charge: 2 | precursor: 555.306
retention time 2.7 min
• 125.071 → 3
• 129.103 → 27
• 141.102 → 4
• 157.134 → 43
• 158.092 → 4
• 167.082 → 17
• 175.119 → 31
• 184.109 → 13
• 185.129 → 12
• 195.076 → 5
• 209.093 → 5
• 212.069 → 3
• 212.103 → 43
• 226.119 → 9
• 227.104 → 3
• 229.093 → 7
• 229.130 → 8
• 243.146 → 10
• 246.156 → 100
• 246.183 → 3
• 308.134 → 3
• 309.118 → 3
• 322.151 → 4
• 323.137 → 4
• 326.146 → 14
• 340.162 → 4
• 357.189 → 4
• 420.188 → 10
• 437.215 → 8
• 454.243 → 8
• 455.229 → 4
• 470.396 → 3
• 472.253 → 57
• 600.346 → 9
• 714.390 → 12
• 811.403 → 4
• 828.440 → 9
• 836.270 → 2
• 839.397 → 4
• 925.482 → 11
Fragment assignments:
a2	157.134
y1-NH3	158.092
y1	175.119
internal PN-CO	184.109
b2	185.129
internal PE-H2O	209.093
internal PN	212.103
internal PE	227.104
internal NN	229.093
y2-NH3	229.130
internal NK	243.146
y2	246.156
internal PNN	326.146
y3-H2O	357.189
y4-H2O	454.243
y4-NH3	455.229
y4	472.253
y5	600.346
y6	714.390
y7-NH3	811.403
y7	828.440
y8	925.482
Best candidate: LAPNNKPEAR [very strong, 99%]
Mods: none
Formula: C47H80N16O15
Intensity explained: 78%
Bonds covered: 7 of 9
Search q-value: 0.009
Source protein: Phenylalanine--tRNA ligase beta subunit (pheT, Q9I0A4)
Taxon: Pseudomonas aeruginosa
Precursor neutral mass: 1108.597 Da
Residues the ladder does not order: L1-A2, P7-E8

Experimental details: The sample comes from Pseudomonas aeruginosa MPAO1/P1. For digestion, trypsin was used. How were the spectra acquired? On Q Exactive HF, using HCD.